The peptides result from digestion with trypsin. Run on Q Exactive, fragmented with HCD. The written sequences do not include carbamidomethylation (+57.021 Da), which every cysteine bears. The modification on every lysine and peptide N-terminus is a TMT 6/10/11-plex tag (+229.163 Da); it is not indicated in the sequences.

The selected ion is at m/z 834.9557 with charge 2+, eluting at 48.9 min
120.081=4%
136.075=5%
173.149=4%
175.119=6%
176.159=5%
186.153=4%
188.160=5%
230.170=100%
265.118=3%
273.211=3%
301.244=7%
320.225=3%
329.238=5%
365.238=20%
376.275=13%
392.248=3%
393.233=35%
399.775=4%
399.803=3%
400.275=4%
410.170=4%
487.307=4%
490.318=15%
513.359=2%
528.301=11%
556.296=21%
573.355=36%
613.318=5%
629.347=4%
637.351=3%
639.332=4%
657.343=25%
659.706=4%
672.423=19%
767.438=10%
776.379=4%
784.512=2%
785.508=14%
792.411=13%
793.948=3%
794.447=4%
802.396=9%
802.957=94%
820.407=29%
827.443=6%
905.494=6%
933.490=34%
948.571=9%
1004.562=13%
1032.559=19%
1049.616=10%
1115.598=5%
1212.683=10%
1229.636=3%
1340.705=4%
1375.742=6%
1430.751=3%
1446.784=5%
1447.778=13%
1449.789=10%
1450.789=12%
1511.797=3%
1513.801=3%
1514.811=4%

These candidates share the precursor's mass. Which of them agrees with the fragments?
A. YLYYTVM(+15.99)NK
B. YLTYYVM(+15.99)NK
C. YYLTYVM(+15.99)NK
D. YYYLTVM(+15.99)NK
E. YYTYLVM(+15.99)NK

Best fit: E
Ion matches (b and y): 6 for A, 6 for B, 7 for C, 7 for D and 9 for E.

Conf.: very high
Assigned peaks: 230.17 [whole tag] | 802.96 [parent-64^2] | 573.36 [y3-64] | 393.23 [b1] | 933.49 [b5] | 820.41 [b4] | 657.34 [b3] | 556.30 [b2] | 365.24 [a1] | 672.42 [y4-64] | 1032.56 [b6] | 490.32 [y2] | 785.51 [y5-64] | 792.41 [a4] | 376.28 [y1] | 1004.56 [a6] | 528.30 [a2] | 1049.62 [y7-64] | 1212.68 [y8-64] | 948.57 [y6-64] | 802.40 [b4-18] | 905.49 [a5] | 136.08 [immonium Y] | 1115.60 [b7-64] | 639.33 [b3-18] | 629.35 [a3] | 637.35 [y3] | 1229.64 [b8-64]